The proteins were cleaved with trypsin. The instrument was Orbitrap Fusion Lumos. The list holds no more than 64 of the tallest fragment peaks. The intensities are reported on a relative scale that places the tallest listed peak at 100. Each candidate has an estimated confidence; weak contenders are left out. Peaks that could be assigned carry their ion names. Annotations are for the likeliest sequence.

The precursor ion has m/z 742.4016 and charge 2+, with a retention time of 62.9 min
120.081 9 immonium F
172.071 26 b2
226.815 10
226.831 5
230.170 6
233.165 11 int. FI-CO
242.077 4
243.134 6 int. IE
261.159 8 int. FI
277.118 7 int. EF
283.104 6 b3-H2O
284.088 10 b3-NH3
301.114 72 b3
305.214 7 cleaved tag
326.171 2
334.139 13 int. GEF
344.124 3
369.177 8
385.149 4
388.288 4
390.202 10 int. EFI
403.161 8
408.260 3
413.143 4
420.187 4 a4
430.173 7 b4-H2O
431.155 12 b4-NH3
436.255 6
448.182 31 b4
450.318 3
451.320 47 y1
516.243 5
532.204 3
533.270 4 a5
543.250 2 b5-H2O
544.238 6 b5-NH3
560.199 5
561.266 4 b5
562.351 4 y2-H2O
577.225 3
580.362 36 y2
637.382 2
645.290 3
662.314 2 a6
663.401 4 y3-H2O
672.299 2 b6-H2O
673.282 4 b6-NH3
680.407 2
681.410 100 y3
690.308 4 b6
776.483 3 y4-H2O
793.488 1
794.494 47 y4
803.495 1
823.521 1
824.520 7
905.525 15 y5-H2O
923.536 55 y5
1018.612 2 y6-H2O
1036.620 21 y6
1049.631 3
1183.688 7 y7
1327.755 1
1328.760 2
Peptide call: NGEFIEITEK[+304.2071]
Confidence: 0.99
Modifications: a TMTpro tag on K10
Formula: C60[13C]7H107N13[15N]2O22
Explained intensity: 85%
Bond coverage: 8 of 9
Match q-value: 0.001
Residues whose order the peaks leave open: N1-G2